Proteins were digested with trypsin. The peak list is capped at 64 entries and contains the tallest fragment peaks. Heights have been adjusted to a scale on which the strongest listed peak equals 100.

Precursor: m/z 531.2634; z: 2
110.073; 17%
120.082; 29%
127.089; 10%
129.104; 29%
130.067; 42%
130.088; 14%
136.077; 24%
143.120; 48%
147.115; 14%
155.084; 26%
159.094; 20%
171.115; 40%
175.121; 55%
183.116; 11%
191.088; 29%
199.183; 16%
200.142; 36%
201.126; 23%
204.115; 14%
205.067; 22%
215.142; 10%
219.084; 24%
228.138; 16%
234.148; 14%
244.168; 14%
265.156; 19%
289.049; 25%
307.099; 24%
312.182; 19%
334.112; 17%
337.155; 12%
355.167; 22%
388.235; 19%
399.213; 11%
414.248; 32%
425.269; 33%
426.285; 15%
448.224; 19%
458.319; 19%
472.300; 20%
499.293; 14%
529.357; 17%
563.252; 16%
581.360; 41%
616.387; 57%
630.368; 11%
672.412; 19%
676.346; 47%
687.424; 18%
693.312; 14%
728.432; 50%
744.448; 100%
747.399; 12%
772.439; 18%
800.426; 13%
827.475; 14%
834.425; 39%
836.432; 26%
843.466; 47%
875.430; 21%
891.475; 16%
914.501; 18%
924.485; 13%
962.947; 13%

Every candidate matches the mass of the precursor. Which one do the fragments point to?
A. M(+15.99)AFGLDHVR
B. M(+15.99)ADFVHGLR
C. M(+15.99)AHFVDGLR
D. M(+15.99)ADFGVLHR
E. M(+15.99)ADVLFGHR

D (M(+15.99)ADFGVLHR). Matched ions (b and y): 3 for A, 6 for B, 3 for C, 8 for D and 6 for E.

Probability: 0.99
Identified fragments: 110.073 -> immonium H; 120.082 -> immonium F; 155.084 -> b2-CH4SO; 175.121 -> y1; 191.088 -> a2; 219.084 -> b2; 312.182 -> y2; 334.112 -> b3; 425.269 -> y3; 581.360 -> y5; 728.432 -> y6; 843.466 -> y7; 914.501 -> y8